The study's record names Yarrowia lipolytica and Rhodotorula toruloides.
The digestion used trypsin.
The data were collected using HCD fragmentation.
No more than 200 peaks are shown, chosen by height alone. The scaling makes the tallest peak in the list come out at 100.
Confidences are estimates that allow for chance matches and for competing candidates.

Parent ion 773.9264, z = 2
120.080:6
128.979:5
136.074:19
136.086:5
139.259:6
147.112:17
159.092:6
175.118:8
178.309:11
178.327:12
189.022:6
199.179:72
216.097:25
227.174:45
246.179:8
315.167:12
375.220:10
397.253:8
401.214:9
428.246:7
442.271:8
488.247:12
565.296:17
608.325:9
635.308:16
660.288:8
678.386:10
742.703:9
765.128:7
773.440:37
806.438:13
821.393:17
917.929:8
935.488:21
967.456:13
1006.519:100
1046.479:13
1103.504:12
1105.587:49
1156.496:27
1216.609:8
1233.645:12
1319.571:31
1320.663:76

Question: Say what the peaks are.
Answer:
147.112: y_1
246.179: y_2
375.220: y_3
565.296: y_4
678.386: y_5
806.438: y_6
935.488: y_7
1006.519: y_8
1105.587: y_9
1233.645: y_10
1320.663: y_11
227.174: b_2
442.271: b_4
1216.609: y_10-NH3
608.325: y_10-H2O²⁺
199.179: a_2
216.097: int. SQ
315.167: int. SQV
428.246: int. ISQV
159.092: imm(W)

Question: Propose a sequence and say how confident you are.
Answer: LISQVAEQLW(kyn)EVK
Confidence: 0.90
Also possible: nothing close

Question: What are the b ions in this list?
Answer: b2 and b4.

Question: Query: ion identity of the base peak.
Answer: The peak at m/z 1006.519 is assigned to y_8, which represents the last 8 residues (AEQLWEVK), charge 1+.